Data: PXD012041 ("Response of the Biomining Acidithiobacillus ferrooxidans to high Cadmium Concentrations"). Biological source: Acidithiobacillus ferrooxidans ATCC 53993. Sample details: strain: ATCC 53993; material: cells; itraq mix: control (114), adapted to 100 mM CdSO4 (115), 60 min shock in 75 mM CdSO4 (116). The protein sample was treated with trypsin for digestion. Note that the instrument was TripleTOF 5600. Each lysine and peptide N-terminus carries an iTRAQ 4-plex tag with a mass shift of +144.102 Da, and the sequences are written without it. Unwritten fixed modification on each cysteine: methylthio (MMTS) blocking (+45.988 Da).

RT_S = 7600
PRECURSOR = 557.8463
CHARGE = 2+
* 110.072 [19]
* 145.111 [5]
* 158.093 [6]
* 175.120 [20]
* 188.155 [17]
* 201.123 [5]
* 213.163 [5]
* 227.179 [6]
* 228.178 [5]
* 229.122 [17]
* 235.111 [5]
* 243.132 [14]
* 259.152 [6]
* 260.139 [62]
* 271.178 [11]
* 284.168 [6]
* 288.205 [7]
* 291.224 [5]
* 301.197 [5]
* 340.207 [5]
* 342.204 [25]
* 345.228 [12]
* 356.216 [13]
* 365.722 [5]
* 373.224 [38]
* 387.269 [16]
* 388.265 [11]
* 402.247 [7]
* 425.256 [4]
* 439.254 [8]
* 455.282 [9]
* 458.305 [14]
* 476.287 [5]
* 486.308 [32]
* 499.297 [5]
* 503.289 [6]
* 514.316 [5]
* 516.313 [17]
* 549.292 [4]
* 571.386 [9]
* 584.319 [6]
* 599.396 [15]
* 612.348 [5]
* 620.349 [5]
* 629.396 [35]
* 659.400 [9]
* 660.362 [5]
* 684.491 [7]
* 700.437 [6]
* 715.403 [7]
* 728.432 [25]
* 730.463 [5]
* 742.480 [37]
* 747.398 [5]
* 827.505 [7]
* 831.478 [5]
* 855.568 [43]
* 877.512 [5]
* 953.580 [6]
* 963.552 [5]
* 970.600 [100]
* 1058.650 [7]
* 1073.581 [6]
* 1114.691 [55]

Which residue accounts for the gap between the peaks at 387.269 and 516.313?
The gap comes to 129.044. The residue that fits is glutamate (E), residue mass 129.043.

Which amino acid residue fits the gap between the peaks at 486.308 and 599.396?
The step is 113.088; leucine or isoleucine (L/I) has residue mass 113.084 and matches it.

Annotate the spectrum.
| m/z | ion |
|---|---|
| 175.120 | y1 +R |
| 288.205 | y2 +L |
| 387.269 | y3 +V |
| 516.313 | y4 +E |
| 629.396 | y5 +L |
| 742.480 | y6 +I |
| 855.568 | y7 +I |
| 260.139 | b1 +D |
| 373.224 | b2 +I |
| 486.308 | b3 +I |
| 599.396 | b4 +L |
| 728.432 | b5 +E |
| 827.505 | b6 +V |
| 158.093 | y1-NH3 |
| 271.178 | y2-NH3 |
| 499.297 | y4-NH3 |
| 345.228 | a2 |
| 458.305 | a3 |
| 700.437 | a5 |
| 201.123 | internal EV-CO |
| 213.163 | internal VL |
| 227.179 | internal II |
| 229.122 | internal EV |
| 342.204 | internal LEV |
| 145.111 | cleaved tag |

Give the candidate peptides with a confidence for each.
- DIILEVLR, 99%

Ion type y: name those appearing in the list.
y1, y2, y3, y4, y5, y6 and y7.